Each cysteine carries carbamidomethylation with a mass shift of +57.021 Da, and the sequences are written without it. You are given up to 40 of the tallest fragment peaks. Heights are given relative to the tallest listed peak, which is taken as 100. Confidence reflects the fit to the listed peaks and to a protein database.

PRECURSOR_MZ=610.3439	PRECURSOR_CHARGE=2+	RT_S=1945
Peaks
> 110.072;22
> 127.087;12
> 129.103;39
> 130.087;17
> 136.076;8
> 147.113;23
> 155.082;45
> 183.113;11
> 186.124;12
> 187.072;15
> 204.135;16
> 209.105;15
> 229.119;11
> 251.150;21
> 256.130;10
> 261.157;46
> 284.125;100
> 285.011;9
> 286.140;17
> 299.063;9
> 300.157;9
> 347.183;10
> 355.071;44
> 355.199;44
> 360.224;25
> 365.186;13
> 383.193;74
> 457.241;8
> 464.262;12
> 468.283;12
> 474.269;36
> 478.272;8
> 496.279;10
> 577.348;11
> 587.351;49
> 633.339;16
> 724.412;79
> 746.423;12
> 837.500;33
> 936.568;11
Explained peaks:
y1 +K 147.113
y2 +G 204.135
y3 +G 261.157
y4 +V 360.224
y5 +N 474.269
y6 +L 587.351
y7 +H 724.412
y8 +I 837.500
y9 +V 936.568
b2 +PG 155.082
b3 +E 284.125
b4 +V 383.193
b5 +I 496.279
b6 +H 633.339
b7 +L 746.423
y1-18 129.103
y1-17 130.087
y2-18 186.124
y5-17 457.241
b4-18 365.186
b5-18 478.272
a2 127.087
a3 256.130
a4 355.199
a5 468.283
int. GE 187.072
int. EV 229.119
int. IH 251.150
int. GEV 286.140
int. HLNV 464.262
H immonium 110.072
Potential peptides: {"PGEVIHLNVGGK": "99%"}
Formula: C54H90N16O16 | Matched intensity: 87% | Organism: Homo sapiens | Residues the ladder does not order: P1-G2

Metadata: Biological source: Homo sapiens. For these spectra the fragmentation method was HCD.